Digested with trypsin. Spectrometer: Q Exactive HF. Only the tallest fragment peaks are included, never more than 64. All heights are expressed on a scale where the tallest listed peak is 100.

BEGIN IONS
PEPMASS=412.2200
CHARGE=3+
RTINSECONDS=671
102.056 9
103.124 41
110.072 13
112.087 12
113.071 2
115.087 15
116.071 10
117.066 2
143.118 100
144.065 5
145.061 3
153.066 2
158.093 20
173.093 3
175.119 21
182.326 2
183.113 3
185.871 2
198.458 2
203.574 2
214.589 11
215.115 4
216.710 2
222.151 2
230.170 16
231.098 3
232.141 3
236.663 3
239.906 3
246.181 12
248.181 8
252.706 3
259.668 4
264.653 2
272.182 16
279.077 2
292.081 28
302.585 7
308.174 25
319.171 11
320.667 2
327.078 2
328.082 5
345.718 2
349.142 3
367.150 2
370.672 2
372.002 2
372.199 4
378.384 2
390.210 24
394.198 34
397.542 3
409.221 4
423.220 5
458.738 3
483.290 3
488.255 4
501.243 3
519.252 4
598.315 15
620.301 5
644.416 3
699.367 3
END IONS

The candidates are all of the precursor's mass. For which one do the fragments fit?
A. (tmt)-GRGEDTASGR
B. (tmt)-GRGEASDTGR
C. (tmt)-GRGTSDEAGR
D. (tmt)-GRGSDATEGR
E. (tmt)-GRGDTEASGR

The peptide is (tmt)-GRGDTEASGR (E). Ion types: b and y; matched: 7 for A, 3 for B, 3 for C, 3 for D and 10 for E.

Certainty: 90%
Matched peaks: 102.06 (E immonium), 112.09 (R-NH3 immonium), 158.09 (y(1)-NH3), 175.12 (y(1)), 215.12 (y(2)-NH3), 222.15 (b(2)++), 230.17 (intact tag), 232.14 (y(2)), 308.17 (b(4)++), 319.17 (y(3)), 372.20 (y(4)-H2O), 390.21 (y(4)), 423.22 (b(6)++), 458.74 (b(7)++), 483.29 (b(3)-NH3), 501.24 (y(5)-H2O), 519.25 (y(5)), 598.32 (b(4)-NH3), 620.30 (y(6)), 699.37 (b(5)-NH3)